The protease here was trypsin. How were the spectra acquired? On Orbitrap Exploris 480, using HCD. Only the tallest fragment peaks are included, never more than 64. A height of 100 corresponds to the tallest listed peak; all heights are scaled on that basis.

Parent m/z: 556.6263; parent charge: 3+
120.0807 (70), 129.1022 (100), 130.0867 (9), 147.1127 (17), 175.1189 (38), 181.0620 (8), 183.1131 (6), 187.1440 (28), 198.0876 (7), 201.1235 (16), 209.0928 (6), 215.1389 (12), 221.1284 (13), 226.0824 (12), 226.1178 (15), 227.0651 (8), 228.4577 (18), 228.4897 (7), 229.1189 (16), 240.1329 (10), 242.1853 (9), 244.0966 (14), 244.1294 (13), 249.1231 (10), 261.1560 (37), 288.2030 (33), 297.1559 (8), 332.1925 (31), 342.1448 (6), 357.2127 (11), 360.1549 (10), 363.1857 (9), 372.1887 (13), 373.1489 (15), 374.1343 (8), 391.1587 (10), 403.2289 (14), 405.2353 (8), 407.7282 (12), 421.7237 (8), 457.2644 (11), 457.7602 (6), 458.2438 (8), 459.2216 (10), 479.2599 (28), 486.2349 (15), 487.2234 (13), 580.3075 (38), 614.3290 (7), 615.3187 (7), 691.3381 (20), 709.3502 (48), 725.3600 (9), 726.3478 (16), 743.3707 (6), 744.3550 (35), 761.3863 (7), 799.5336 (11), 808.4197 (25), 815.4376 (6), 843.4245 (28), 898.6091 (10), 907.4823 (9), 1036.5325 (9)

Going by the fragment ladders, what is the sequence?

Precursor: m/z 556.6263; charge: 3+; neutral mass: 1666.857 Da.

The y ions, taken from the C-terminus, build up from water plus a proton (19.018):
y1 147.1127: +128.0949 = K
y2 261.1560: +114.0433 = N
y3 332.1925: +71.0365 = A
y4 479.2599: +147.0674 = F
y5 580.3075: +101.0476 = T
y6 709.3502: +129.0427 = E
y7 808.4197: +99.0695 = V
y8 907.4823: +99.0626 = V
y9 1036.5325: +129.0502 = E
Mass difference, last y ion to MH+: 631.33 = unidentified residues

Starting from a proton (1.007), the b series reads from the N-terminus:
b2 244.0966: +243.0893 = a mass that would fit D + Q, or E + N, or G + W
b3 391.1587: +147.0621 = F
b(n) 761.3863: +370.2276 = unidentified residues

Across the two ladders, b 391.1587 to the complement of y 1036.5325: 241.18 = a mass that would fit K + L/I

Result: (243.0893 Da)F(241.18 Da)EVVETFANK, incomplete where a mass is shown.

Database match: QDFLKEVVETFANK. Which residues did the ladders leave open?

QD accounts for the 243.0893 gap (calc. 243.086).
LK accounts for the 241.18 gap (calc. 241.179).
The whole peptide comes to 1666.857 Da, against 1666.857 measured.

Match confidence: firm, 99%
Assigned peaks: {"147.1127": "y1", "261.1560": "y2", "332.1925": "y3", "479.2599": "y4", "240.1329": "y4 2+", "580.3075": "y5", "709.3502": "y6", "808.4197": "y7", "907.4823": "y8", "1036.5325": "y9", "244.0966": "b2", "391.1587": "b3", "761.3863": "b6", "129.1022": "y1-H2O", "130.0867": "y1-NH3", "244.1294": "y2-NH3", "691.3381": "y6-H2O", "226.0824": "b2-H2O", "227.0651": "b2-NH3", "373.1489": "b3-H2O", "374.1343": "b3-NH3", "486.2349": "b4-H2O", "487.2234": "b4-NH3", "614.3290": "b5-H2O", "615.3187": "b5-NH3", "743.3707": "b6-H2O", "744.3550": "b6-NH3", "372.1887": "b6-H2O 2+", "843.4245": "b7-NH3", "421.7237": "b7-H2O 2+", "201.1235": "int. EV-CO", "221.1284": "int. TF-CO", "229.1189": "int. EV", "242.1853": "int. LK", "249.1231": "int. TF", "357.2127": "int. KEV", "120.0807": "F immonium"}